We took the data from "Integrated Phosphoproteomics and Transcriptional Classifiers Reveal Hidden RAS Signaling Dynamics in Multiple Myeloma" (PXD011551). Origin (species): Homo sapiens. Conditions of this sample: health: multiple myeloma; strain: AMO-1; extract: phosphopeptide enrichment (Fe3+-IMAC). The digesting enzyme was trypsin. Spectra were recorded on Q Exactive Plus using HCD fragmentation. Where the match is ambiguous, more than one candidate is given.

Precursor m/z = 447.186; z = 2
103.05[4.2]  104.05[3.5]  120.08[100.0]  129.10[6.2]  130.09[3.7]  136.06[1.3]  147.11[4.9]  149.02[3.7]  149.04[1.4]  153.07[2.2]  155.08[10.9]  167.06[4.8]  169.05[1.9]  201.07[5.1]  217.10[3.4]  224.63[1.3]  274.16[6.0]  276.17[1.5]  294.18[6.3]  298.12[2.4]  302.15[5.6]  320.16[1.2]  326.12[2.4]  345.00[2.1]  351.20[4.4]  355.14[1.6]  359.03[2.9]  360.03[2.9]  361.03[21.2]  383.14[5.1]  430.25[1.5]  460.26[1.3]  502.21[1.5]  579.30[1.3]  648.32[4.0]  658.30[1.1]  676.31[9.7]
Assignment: FS(+79.97)MPGFK
Reliability: almost certain
Alternatives: none close
PTMs: phosphorylation on S2 | Monoisotopic mass: 892.3554 Da | Explained intensity: 65% | Bonds covered: 5 of 6 | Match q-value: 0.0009 | Order taken from the database: F1-S2
Labelled peaks:
104.05  immonium M
120.08  immonium F
129.10  y1-18
130.09  y1-17
147.11  y1
155.08  int(PG)
217.10  b2-98
224.63  y4^2
276.17  y2-18
294.18  y2
302.15  int(PGF)
351.20  y3
430.25  y4-18
502.21  b5-98
579.30  y5
648.32  y6-98